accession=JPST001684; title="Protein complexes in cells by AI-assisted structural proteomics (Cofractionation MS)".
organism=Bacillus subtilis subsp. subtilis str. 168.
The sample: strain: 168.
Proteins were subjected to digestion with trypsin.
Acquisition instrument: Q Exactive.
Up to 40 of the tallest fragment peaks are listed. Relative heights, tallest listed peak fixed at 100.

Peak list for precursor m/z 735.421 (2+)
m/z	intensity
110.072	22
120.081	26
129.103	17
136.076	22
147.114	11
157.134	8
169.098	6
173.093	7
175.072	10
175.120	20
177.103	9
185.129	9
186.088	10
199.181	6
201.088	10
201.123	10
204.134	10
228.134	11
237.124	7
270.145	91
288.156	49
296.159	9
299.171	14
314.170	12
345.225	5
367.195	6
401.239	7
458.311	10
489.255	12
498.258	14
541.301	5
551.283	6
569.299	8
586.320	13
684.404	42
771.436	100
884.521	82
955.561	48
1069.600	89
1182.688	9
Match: SSLLNAISPELGLR
P(correct): 0.99
Alternatives: none in contention
Theoretical neutral mass: 1468.8249 Da; Intensity explained: 77%; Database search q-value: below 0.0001; Protein match: Small ribosomal subunit biogenesis GTPase RsgA (rsgA, O34530); Neutral mass: 1468.827 Da
Peak identities: 771.436 [y7], 270.145 [b3-H2O], 1069.600 [y10], 884.521 [y8], 288.156 [b3], 955.561 [y9], 684.404 [y6], 175.120 [y1], 299.171 [LNA internal], 498.258 [b5-NH3], 586.320 [b6], 228.134 [LN internal], 201.123 [SL internal], 186.088 [NA internal], 458.311 [y4], 175.072 [b2], 1182.688 [y11], 185.129 [AI internal], 157.134 [AI-CO internal], 569.299 [b6-NH3], 401.239 [b4], 345.225 [y3]